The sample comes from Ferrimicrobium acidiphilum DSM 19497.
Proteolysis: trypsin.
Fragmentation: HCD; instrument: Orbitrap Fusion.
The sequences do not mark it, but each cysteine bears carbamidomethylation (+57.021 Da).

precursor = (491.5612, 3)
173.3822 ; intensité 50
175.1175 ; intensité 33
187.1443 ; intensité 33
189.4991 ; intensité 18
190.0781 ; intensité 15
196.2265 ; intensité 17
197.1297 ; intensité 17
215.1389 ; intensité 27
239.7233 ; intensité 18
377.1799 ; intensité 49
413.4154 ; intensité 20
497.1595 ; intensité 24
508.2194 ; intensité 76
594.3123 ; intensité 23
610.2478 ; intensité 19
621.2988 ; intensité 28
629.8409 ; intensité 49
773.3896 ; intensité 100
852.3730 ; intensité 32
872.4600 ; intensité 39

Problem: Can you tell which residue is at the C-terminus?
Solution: That is arginine (R).

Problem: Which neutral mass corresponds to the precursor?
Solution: Subtract 1.00728 from the m/z and multiply the result by 3: 1471.662 Da.

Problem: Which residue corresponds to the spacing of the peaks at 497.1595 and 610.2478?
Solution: The match is leucine or isoleucine (L/I): gap 113.0883, residue mass 113.0841.

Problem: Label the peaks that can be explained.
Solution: 508.2194 y4, 377.1799 y3, 175.1175 y1, 852.3730 b7, 621.2988 y5, 497.1595 b4, 610.2478 b5

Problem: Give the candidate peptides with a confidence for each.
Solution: DDEHLLELMSDR
Reliability: 99%
Could also be: none

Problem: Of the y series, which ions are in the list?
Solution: y1, y3, y4 and y5.